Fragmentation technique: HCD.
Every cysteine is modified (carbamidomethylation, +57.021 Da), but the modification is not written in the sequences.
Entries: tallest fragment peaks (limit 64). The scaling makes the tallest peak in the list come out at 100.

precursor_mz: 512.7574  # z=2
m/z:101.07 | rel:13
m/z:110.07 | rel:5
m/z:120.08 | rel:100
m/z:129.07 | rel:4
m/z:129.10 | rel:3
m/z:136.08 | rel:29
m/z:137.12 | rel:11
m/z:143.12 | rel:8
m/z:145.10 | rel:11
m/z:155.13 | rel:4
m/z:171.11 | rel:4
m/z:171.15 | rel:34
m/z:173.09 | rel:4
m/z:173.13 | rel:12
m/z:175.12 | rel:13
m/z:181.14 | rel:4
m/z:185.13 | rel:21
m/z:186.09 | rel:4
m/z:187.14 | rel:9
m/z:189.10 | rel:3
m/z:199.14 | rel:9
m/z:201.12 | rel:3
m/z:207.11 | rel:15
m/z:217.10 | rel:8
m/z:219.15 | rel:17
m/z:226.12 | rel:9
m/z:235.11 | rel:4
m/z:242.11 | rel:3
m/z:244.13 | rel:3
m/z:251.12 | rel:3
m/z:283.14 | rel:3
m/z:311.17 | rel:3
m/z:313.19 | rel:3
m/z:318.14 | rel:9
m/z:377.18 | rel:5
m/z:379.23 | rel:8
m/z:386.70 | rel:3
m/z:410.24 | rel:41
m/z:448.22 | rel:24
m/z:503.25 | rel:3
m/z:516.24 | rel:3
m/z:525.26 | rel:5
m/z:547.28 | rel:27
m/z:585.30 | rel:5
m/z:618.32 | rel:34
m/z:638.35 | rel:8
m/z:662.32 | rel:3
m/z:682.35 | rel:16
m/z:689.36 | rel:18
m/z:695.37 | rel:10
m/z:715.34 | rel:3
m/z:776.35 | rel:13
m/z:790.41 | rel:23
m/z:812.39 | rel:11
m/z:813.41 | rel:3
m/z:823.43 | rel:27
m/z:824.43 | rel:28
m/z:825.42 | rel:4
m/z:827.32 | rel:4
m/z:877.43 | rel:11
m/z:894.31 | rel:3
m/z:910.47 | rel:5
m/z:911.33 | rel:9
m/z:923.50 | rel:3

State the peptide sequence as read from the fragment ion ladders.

Precursor m/z 512.7574 at 2+ works out to 1023.500 Da neutral mass.

Stepping through the y ions from the C-terminus, beginning from water plus a proton (19.018):
y1 175.12: +156.10 = R
y3 377.18: +202.06 = tentatively A + M, or D + S, order unknown
y4 448.22: +71.04 = A
y5 547.28: +99.06 = V
y6 618.32: +71.04 = A
y7 689.36: +71.04 = A
y8 790.41: +101.05 = T
y9 877.43: +87.02 = S
Mass difference, last y ion to MH+: 147.08 = F

Partial sequence: FSTAAVA[202.06 Da]R.

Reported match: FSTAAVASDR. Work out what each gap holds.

202.06 Da is SD, whose residues add up to 202.059.
Total: 1023.499 Da calculated, 1023.500 Da from the precursor.

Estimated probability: 99%
Ions assigned: 120.08 [imm(F)], 175.12 [y1], 207.11 [a2], 217.10 [b2-H2O], 226.12 [internal-TAA-H2O], 235.11 [b2], 244.13 [internal-TAA], 313.19 [internal-AAVA], 318.14 [b3-H2O], 377.18 [y3], 386.70 [y8-H2O++], 448.22 [y4], 547.28 [y5], 618.32 [y6], 689.36 [y7], 790.41 [y8], 877.43 [y9]